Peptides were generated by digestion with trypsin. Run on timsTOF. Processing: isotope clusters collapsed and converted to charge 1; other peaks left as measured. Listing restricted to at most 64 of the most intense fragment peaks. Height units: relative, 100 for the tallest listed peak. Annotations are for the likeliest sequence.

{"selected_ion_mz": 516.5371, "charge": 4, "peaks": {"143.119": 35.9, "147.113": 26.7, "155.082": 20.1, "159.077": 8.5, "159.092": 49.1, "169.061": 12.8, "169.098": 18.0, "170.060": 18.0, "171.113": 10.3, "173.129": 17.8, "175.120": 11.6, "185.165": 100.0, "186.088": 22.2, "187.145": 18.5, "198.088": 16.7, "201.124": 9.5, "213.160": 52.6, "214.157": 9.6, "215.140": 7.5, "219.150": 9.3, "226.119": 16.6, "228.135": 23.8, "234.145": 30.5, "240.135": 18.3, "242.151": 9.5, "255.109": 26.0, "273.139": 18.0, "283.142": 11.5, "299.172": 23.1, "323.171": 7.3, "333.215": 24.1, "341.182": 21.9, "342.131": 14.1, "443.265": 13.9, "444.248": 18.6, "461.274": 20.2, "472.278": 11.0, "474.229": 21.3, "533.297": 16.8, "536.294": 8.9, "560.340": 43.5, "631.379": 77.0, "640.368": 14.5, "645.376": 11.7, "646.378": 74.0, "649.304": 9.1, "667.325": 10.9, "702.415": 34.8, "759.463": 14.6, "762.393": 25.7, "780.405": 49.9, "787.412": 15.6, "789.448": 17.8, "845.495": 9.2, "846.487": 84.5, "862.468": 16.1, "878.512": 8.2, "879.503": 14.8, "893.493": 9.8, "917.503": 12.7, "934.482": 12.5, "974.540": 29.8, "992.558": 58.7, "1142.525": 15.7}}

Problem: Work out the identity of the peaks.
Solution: {"y_1": 147.113, "y_2": 234.145, "y_3": 333.215, "y_4": 461.274, "y_5": 560.340, "y_6": 631.379, "y_7": 702.415, "y_8": 789.448, "y_10": 917.503, "y_12²⁺": 536.294, "b_2": 213.160, "b_9": 878.512, "b_10": 992.558, "y_4-H2O": 443.265, "y_4-NH3": 444.248, "a_2": 185.165, "int(GAG)": 186.088, "int(PGA)": 226.119, "int(LGA)": 242.151, "int(PGAG)": 283.142, "int(AVQ)": 299.172}

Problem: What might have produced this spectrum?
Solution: VLLGAHSLSNPGAGSAAVQVSK - near certain

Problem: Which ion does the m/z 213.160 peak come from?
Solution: m/z 213.160 is identified as b_2, representing the first 2 residues (VL), charge 1+.

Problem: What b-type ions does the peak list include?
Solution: b2, b9 and b10.